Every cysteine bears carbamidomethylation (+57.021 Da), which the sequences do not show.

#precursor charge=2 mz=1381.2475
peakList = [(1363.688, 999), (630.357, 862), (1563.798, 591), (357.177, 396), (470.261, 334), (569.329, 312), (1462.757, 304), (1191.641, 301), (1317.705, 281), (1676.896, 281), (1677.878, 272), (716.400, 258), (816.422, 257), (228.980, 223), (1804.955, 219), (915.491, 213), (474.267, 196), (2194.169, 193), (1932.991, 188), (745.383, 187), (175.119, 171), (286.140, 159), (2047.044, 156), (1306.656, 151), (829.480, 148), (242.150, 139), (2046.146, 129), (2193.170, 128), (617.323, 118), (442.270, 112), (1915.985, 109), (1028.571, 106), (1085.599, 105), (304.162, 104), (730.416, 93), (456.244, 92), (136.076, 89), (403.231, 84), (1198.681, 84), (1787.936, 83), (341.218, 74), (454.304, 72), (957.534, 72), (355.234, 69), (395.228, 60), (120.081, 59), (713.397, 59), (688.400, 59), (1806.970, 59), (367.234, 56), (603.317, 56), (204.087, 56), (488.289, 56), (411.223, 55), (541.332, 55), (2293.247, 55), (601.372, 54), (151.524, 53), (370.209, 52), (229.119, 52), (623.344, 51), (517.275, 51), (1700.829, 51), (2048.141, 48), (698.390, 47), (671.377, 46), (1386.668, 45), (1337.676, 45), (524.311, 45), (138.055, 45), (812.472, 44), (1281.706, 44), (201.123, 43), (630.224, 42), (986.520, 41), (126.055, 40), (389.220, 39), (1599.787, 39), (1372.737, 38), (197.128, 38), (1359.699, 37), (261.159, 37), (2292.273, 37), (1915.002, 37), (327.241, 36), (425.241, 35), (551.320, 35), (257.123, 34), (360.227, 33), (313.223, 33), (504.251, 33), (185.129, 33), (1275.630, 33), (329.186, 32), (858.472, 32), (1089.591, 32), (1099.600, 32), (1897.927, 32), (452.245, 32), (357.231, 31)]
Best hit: no confident match
Precursor neutral mass: 2760.480 Da

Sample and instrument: Conditions of this sample: organism: Metallosphaera javensis; material: whole cells; treatment: none (host monoculture). Proteolysis was carried out with trypsin. Which instrument and fragmentation? Orbitrap Exploris 480 and HCD.